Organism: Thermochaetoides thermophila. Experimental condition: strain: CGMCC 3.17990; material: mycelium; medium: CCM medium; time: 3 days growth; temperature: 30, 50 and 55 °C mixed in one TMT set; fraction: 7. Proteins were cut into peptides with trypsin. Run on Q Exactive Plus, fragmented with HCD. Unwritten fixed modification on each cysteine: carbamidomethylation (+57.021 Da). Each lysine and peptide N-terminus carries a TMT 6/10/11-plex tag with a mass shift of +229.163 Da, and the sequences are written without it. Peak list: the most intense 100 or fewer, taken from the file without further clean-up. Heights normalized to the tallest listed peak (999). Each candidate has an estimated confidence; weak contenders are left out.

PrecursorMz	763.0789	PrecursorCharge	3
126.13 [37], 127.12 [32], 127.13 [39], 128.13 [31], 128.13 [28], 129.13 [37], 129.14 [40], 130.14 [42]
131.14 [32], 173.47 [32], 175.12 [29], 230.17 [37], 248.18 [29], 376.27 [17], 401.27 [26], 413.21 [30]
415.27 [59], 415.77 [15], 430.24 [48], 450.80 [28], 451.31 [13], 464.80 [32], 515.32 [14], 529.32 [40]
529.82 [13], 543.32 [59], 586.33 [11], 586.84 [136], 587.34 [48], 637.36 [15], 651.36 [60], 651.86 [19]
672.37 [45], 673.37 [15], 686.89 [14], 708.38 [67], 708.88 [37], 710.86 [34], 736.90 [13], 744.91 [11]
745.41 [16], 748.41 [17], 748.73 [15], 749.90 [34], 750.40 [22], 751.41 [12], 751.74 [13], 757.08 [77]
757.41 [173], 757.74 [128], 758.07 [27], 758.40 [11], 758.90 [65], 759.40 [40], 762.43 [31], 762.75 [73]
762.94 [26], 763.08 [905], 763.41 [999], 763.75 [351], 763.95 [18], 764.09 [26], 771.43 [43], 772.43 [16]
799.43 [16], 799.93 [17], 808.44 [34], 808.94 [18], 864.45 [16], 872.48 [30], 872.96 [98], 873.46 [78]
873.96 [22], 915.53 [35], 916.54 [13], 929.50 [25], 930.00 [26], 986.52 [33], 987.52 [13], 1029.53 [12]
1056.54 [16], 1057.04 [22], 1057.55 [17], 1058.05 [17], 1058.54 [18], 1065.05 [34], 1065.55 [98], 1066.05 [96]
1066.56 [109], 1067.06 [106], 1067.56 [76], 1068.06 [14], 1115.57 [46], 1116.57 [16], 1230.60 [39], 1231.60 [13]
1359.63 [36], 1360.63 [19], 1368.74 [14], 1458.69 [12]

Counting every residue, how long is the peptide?
16 amino acid residues.

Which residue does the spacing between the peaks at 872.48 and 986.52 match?
Between the peaks lies a gap of 114.04, matching asparagine (N), for which the residue mass is 114.04.

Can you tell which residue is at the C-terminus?
Arginine [R].

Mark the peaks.
126.13 → tag reporter
127.12 → tag reporter
127.13 → tag reporter
128.13 → tag reporter
128.13 → tag reporter
129.13 → tag reporter
129.14 → tag reporter
130.14 → tag reporter
131.14 → tag reporter
175.12 → y1
230.17 → cleaved tag
413.21 → y4-NH3
415.27 → b3++
415.77 → b3++ isotope
430.24 → y4
464.80 → b4++
529.32 → b5++
529.82 → b5++ isotope
543.32 → y5
586.84 → b6++
587.34 → b6++ isotope
651.36 → b7++
651.86 → b7++ isotope
672.37 → y6
673.37 → y6 isotope
708.38 → b8++
708.88 → b8++ isotope
749.90 → b9-H2O++
750.40 → b9-H2O++ isotope
757.08 → parent-H2O+++
757.41 → parent-NH3+++
757.74 → parent-NH3+++ isotope
758.07 → parent-NH3+++ 2nd isotope
758.40 → parent-NH3+++ 3rd isotope
758.90 → b9++
759.40 → b9++ isotope
763.08 → parent+++
763.41 → parent+++ isotope
763.75 → parent+++ 2nd isotope
764.09 → parent+++ 3rd isotope
771.43 → y7
772.43 → y7 isotope
799.43 → b10-H2O++
799.93 → b10-H2O++ isotope
808.44 → b10++
808.94 → b10++ isotope
864.45 → b11-NH3++
872.48 → y8
872.96 → b11++
873.46 → b11++ isotope
873.96 → b11++ 2nd isotope
929.50 → b12++
930.00 → b12++ isotope
986.52 → y9
987.52 → y9 isotope
1115.57 → y10
1116.57 → y10 isotope
1230.60 → y11
1231.60 → y11 isotope
1359.63 → y12
1360.63 → y12 isotope
1458.69 → y13

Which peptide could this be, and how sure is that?
KNQVEDENTVELPSAR
Assignment confidence: 99%
Alternatives: -

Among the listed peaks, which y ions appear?
y1, y4, y5, y6, y7, y8, y9, y10, y11, y12 and y13.

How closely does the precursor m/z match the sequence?
Calculated m/z 763.0813 implies an error of -3.2 ppm.